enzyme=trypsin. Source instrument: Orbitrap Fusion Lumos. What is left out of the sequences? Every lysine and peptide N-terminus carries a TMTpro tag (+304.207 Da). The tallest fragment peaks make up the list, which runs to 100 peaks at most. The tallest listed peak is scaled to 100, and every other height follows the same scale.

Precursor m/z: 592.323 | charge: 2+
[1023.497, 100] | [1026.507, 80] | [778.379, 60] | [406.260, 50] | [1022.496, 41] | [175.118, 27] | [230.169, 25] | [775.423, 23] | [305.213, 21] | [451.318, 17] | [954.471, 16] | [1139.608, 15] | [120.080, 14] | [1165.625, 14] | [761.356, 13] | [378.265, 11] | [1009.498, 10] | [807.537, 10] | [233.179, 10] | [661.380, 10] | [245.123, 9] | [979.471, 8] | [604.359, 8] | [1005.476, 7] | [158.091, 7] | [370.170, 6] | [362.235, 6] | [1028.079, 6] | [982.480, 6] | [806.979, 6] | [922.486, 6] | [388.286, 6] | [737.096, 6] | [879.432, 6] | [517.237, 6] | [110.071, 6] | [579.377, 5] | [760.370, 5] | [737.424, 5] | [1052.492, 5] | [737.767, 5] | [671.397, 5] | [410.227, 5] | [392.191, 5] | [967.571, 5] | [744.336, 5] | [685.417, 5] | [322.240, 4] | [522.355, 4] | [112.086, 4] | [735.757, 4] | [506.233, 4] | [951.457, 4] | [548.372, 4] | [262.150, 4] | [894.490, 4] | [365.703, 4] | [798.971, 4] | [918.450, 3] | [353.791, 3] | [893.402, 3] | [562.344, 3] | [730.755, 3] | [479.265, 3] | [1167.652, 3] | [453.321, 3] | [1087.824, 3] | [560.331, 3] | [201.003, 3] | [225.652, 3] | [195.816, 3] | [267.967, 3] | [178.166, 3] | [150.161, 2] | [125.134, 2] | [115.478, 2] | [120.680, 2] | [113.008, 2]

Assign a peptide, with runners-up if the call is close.
TPTGNFSR
Chance of being right: 98%
Lower-ranked matches: none close

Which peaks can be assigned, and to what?
ion	m/z
immonium R-NH3	112.086
immonium F	120.080
y1-NH3	158.091
y1	175.118
y2-NH3	245.123
y2	262.150
whole tag	305.213
internal PTGN	370.170
a1	378.265
y3-NH3	392.191
b1	406.260
y4-NH3	506.233
internal PTGNF	517.237
b3	604.359
b4	661.380
y7-H2O	760.370
y7-NH3	761.356
b5	775.423
y7	778.379
a6	894.490
b6	922.486

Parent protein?
Leiomodin-2 (Lmod2, Q3UHZ5), residues 59 to 66.